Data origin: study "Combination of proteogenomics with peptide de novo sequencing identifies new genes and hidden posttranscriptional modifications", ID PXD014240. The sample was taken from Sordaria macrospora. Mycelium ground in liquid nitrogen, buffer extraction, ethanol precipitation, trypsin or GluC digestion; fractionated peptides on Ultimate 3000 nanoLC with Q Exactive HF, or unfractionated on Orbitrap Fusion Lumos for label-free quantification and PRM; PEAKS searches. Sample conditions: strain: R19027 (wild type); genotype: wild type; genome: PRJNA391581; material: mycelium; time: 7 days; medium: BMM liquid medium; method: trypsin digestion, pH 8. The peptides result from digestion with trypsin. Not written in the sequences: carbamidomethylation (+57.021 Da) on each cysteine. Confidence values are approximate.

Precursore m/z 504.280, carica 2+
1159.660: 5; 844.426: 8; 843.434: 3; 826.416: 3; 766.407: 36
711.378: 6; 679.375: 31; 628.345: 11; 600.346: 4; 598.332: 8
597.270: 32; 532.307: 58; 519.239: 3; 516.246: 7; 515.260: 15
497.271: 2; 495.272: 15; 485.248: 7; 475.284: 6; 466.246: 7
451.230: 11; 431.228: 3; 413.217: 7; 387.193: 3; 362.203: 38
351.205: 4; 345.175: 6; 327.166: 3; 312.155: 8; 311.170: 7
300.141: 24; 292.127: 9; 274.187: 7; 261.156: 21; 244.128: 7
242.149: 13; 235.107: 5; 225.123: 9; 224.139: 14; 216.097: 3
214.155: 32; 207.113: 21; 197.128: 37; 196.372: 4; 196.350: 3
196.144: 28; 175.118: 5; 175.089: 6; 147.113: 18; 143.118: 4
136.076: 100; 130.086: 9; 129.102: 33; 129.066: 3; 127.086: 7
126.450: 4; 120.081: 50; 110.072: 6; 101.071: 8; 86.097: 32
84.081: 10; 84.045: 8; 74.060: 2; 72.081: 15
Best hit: QLSFGITNK
Posterior probability: 0.99
Elemental formula: C45H74N12O14; Share of listed intensity explained: 59%; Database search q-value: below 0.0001; Protein match: Alcohol dehydrogenase-like N-terminal domain-containing protein (SMACR_05859, A0A8S8ZFX1); Position in protein: 282-290; Measured neutral mass: 1006.545 Da
Explained peaks:
- y1, 147.11
- y2, 261.16
- y3, 362.20
- y4, 475.28
- y5, 532.31
- y6, 679.38
- y7, 766.41
- b2, 242.15
- y1-18, 129.10
- y1-17, 130.09
- y2-17, 244.13
- y3-17, 345.18
- b2-18, 224.14
- b2-17, 225.12
- b3-18, 311.17
- b3-17, 312.16
- b5-18, 515.26
- b5-17, 516.25
- b6-18, 628.35
- b8-18, 843.43
- a1, 101.07
- a2, 214.16
- precursor-18^2+, 495.27
- int. SF-28, 207.11
- int. TN, 216.10
- int. SF, 235.11
- int. SFG, 292.13
- immonium T, 74.06
- immonium Q-17, 84.05
- immonium K-17, 84.08
- immonium L/I, 86.10
- immonium F, 120.08